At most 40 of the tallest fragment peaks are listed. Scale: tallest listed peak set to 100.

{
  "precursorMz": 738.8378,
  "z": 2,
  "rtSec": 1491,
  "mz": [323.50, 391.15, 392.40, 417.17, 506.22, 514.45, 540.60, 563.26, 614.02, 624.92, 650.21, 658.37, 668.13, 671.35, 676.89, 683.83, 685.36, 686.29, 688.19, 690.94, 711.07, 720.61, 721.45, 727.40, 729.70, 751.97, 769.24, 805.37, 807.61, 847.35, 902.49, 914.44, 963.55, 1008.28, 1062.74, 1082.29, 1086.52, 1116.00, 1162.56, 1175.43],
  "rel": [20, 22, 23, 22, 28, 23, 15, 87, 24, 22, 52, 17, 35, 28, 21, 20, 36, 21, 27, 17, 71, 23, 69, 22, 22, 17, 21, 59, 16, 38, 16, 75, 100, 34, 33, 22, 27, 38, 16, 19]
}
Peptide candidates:
#1 GDEIVIEASGDDEK (very high)
Modified residues: none | Theoretical neutral mass: 1475.6627 Da | Precursor mass error: -1.2 ppm | Stretches of unproven order: G1-E3, I6-E7, D12-K14
Identified fragments: 391.15 = y3 | 506.22 = y4 | 563.26 = y5 | 650.21 = y6 | 721.45 = y7 | 963.55 = y9 | 1062.74 = y10 | 1175.43 = y11 | 514.45 = b5 | 914.44 = b9 | 1086.52 = b11 | 729.70 = precursor-H2O²⁺

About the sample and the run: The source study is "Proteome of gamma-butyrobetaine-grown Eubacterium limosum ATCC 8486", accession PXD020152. Organism: Eubacterium limosum. Sample details: strain: ATCC 8486; genome: CP019962.1; material: cells; treatment: gamma-butyrobetaine as growth substrate; dose: 50 mM; medium: defined anaerobic low salt medium. The enzyme used for digestion was trypsin. MS used: Orbitrap Fusion. Low-resolution MS/MS; allow 0.5 m/z on fragment masses.